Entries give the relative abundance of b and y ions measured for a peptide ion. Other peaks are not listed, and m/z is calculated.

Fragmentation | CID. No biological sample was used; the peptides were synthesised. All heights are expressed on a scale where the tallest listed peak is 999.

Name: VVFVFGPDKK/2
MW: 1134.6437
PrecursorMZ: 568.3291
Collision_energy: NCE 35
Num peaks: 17
199.144 120 b2
275.208 230 y2
346.213 280 b3
395.727 10 y7^2
445.281 130 b4
469.261 999 y8^2
487.287 80 y4
518.795 200 y9^2
544.309 390 y5
592.349 80 b5
649.371 90 b6
691.377 729 y6
790.446 290 y7
861.451 190 b8
937.514 679 y8
989.545 30 b9
1036.583 10 y9

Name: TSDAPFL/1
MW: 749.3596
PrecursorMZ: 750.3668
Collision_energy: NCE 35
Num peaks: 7
279.170 50 y2
375.151 20 b4
376.223 999 y3
447.260 70 y4
472.204 50 b5
562.287 40 y5
619.272 210 b6

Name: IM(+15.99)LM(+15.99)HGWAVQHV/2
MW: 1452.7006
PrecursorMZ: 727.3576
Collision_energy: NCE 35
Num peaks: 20
255.145 238 y2
374.211 48 b3
383.204 95 y3
398.709 48 y7^2
482.272 143 y4
521.246 95 b4
553.309 238 y5
597.298 190 y10^2
658.305 143 b5
668.818 999 b11^2
670.816 95 y11^2
739.389 48 y6
796.410 285 y7
901.406 190 b7
933.469 238 y8
972.443 143 b8
1071.511 476 b9
1080.504 95 y9
1193.588 143 y10
1199.570 523 b10

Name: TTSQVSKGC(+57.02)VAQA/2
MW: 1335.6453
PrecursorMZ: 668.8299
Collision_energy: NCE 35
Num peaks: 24
218.114 50 y2
289.151 90 y3
290.135 10 b3
388.219 50 y4
418.193 30 b4
517.262 180 b5
524.758 100 b10^2
548.250 20 y5
560.277 120 b11^2
567.782 220 y11^2
604.294 80 b6
605.271 120 y6
618.306 30 y12^2
624.306 999 b12^2
732.389 170 b7
733.366 120 y7
789.410 30 b8
820.398 350 y8
919.467 100 y9
949.441 100 b9
1047.525 20 y10
1048.509 370 b10
1119.546 330 b11
1134.557 30 y11

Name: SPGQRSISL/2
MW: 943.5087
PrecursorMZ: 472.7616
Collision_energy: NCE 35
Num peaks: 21
185.092 80 b2
219.134 569 y2
242.114 50 b3
288.179 10 y5^2
307.156 20 b6^2
332.218 30 y3
352.208 20 y6^2
363.698 230 b7^2
370.172 60 b4
380.719 260 y7^2
407.214 639 b8^2
419.250 20 y4
429.246 639 y8^2
526.273 90 b5
575.351 150 y5
613.305 90 b6
703.410 110 y6
726.389 999 b7
760.431 380 y7
813.421 140 b8
857.484 20 y8

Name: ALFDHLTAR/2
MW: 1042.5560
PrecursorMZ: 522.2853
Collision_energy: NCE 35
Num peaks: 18
175.119 30 y1
185.128 60 b2
246.156 30 y2
299.177 220 y5^2
332.197 20 b3
347.204 210 y3
356.690 70 y6^2
430.225 999 y7^2
447.224 50 b4
460.288 260 y4
486.767 230 y8^2
584.283 90 b5
597.347 350 y5
697.367 110 b6
712.374 320 y6
798.414 30 b7
859.442 410 y7
869.452 30 b8

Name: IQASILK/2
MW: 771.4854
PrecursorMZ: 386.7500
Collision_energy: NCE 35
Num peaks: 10
147.113 30 y1
242.150 420 b2
260.197 20 y2
313.187 50 b3
330.208 40 y6^2
460.313 80 y4
513.303 20 b5
531.350 999 y5
626.387 10 b6
659.409 250 y6